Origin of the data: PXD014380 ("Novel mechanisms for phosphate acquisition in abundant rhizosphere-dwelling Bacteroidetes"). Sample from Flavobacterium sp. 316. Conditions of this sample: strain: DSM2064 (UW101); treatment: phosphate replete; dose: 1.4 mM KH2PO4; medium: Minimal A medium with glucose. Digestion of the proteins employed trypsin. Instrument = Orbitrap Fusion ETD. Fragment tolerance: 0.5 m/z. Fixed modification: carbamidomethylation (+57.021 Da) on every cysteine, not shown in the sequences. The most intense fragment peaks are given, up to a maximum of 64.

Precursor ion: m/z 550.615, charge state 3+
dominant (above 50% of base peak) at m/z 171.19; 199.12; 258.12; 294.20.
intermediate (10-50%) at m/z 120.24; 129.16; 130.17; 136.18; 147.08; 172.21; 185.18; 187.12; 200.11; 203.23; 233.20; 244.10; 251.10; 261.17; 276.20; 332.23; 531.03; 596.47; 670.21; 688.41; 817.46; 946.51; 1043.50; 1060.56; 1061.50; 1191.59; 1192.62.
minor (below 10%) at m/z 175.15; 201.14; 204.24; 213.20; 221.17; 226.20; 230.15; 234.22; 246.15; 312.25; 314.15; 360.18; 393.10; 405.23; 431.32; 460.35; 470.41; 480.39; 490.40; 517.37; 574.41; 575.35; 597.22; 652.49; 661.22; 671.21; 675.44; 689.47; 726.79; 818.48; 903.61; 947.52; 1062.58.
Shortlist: {"VVLFMNEENGGKGGAK": "99%"}
Molecular formula: C71H116N20O23S | Explained intensity: 63% | Bond coverage: 11 of 15 | Residues the ladder does not order: E8-N9, G13-A15
Peak labels: 294.20 b3-H2O | 171.19 a2 | 258.12 y3-NH3 | 199.12 b2 | 129.16 y1-H2O | 147.08 y1 | 817.46 y9 | 1060.56 y11 | 531.03 y11^2 | 688.41 y8 or b13^2 | 332.23 y4 | 1061.50 y11 isotope | 120.24 immonium F | 670.21 y13^2 | 596.47 y12^2 | 946.51 y10 | 1191.59 y12 | 1043.50 y11-NH3 | 818.48 y9 isotope | 312.25 b3 | 230.15 b4^2 or y8^3 | 947.52 y10 isotope | 574.41 y7 | 517.37 y6 | 314.15 y4-H2O | 460.35 y5 | 431.32 a4